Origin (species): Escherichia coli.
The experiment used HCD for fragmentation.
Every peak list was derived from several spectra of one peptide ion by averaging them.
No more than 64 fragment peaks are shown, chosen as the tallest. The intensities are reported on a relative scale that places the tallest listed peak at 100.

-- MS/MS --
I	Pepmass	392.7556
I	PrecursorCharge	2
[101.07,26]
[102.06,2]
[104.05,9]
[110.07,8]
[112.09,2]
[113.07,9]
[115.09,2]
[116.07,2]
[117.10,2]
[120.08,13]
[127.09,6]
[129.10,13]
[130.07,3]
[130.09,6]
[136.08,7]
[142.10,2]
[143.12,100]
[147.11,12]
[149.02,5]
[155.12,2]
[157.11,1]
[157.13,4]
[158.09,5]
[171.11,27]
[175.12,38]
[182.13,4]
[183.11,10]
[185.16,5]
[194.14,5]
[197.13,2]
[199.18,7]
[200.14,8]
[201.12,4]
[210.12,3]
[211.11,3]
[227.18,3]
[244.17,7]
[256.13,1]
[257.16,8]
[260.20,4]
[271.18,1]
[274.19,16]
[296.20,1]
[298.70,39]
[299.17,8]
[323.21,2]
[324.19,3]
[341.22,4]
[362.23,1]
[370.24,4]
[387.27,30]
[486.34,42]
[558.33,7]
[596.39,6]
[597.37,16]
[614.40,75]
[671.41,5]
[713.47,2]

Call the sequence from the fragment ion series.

The precursor at m/z 392.7556 with charge 2+ has a neutral mass of 783.497 Da.

Reading from the C-terminal end, the y series starts at water plus a proton (19.018):
y1 175.12: +156.10 = R
y2 274.19: +99.07 = V
y3 387.27: +113.08 = L/I
y4 486.34: +99.07 = V
y5 614.40: +128.06 = Q
y6 713.47: +99.07 = V
From the final y ion to the whole peptide (MH+): 71.03 = A

For the b series, read from the N-terminus and start from a proton (1.007):
b2 171.11: +170.10 = tentatively A + V, or G + L/I, order unknown
b3 299.17: +128.06 = Q

The peptide matched here is AVQVIVR; its mass is calculated as 783.497 Da. The ladders do not distinguish L from I.

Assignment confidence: almost certain
Assigned peaks: Imm-Q (101.07), Imm-R-NH3 (112.09), a2 (143.12), y1-H2O (157.11), y1-NH3 (158.09), b2 (171.11), y1 (175.12), y2-NH3 (257.16), a3 (271.18), y2 (274.19), b3 (299.17), internal QVI (341.22), y3-NH3 (370.24), y3 (387.27), y4 (486.34), y5-NH3 (597.37), y5 (614.40), y6 (713.47)